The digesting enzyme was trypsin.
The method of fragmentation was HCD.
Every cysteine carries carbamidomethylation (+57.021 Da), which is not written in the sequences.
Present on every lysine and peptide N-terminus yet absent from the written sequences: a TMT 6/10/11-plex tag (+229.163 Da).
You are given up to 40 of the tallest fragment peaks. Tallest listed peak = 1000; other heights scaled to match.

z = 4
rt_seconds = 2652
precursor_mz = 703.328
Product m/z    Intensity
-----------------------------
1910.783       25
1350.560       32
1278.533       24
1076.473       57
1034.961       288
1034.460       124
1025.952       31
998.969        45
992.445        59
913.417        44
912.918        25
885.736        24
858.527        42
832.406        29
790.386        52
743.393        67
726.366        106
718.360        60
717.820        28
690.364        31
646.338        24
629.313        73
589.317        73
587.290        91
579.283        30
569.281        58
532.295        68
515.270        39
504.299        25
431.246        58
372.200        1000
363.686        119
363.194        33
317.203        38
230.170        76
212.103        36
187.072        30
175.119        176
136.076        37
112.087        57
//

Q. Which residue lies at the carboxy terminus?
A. Residue: arginine (R).

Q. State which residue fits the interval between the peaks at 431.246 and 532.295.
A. It works out to 101.049, which fits threonine (T) (residue mass 101.048).

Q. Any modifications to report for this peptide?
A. No reportable modification.

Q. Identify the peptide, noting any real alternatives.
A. {"SNTGEGGEDSDRYLNQDPNNSRR": "99%"}

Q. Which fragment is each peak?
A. 112.087 = immonium R-17, 136.076 = immonium Y, 175.119 = y1, 187.072 = internal GE, 212.103 = internal PN, 230.170 = tag ion, 317.203 = b1, 363.194 = y6-18^2, 363.686 = y6-17^2, 372.200 = y6^2, 431.246 = b2, 504.299 = a3, 515.270 = b3-17, 532.295 = b3, 569.281 = internal PNNSR, 589.317 = b4, 629.313 = y5-17, 646.338 = y5, 690.364 = a5, 717.820 = b12^2, 718.360 = b5, 726.366 = y6-17, 743.393 = y6, 832.406 = b7, 912.918 = b15^2, 913.417 = b15^2 M+1, 1025.952 = b17-17^2, 1034.460 = b17^2, 1034.961 = b17^2 M+1, 1076.473 = b9, 1278.533 = b11

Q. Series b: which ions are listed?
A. b1, b2, b3, b4, b5, b7, b9, b11, b12, b15 and b17.